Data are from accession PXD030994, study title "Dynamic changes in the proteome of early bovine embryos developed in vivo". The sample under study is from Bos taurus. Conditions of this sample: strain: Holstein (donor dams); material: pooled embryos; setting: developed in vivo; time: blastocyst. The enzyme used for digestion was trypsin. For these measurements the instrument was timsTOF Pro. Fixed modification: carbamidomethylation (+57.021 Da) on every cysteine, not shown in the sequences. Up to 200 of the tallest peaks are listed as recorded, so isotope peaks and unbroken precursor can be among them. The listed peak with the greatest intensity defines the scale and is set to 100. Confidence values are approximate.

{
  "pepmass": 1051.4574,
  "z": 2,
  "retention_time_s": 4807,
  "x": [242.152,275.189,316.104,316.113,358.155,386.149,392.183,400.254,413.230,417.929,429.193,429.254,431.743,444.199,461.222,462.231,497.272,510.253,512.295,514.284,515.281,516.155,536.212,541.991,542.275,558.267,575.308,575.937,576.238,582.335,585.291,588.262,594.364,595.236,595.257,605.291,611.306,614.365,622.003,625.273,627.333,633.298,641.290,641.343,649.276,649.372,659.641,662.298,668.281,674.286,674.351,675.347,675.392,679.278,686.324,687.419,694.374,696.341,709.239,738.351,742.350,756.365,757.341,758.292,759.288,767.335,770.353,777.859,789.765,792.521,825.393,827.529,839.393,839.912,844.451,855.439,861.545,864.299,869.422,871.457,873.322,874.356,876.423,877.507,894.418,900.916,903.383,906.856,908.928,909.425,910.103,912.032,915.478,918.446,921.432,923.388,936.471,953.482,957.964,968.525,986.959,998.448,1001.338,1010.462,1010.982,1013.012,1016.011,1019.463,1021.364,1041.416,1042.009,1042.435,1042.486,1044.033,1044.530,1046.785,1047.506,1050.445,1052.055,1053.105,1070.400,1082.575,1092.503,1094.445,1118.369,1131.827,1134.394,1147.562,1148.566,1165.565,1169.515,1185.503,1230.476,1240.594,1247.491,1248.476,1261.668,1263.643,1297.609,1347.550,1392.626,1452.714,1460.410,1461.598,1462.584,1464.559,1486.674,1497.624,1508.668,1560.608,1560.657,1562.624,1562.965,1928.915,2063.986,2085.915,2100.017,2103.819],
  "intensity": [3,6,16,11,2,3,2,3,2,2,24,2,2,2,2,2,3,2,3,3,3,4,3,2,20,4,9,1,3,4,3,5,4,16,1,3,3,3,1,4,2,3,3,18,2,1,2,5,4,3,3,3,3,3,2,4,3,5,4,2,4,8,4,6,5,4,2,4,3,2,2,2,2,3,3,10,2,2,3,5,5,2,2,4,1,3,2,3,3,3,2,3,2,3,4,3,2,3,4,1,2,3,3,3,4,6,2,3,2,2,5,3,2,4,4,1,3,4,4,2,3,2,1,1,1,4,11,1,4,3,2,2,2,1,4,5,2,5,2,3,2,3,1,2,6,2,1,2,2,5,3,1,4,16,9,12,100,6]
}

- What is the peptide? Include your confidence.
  {"AEDLIVDVINM[+15.9949]DYGM[+15.9949]EDK": "high"}

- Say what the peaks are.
  y5	595.236
y6 +Y	758.292
y7 +D	873.322
y9 +NM[+15.9949]	1134.394
y10 +I	1247.491
y12 +DV	1461.598
y13 +V	1560.657
b3 +AED	316.113
b4 +L	429.193
b5 +I	542.275
b6 +V	641.343
b7 +D	756.365
b8 +V	855.439
b9 +I	968.525
b10 +N	1082.575
y9-CH4SO	1070.400
y10-NH3	1230.476
b7-H2O	738.351
a5	514.284
precursor-CH4SO(2+)	1019.463
precursor-H2O(2+)	1042.435
internal EDL	358.155
Probably co-isolated: AVIGSTYM[+15.9949]LTQDEVLWEK/2 at m/z 1050.01, with y3 462.231, b8 839.393, y7 918.446, y16 1928.915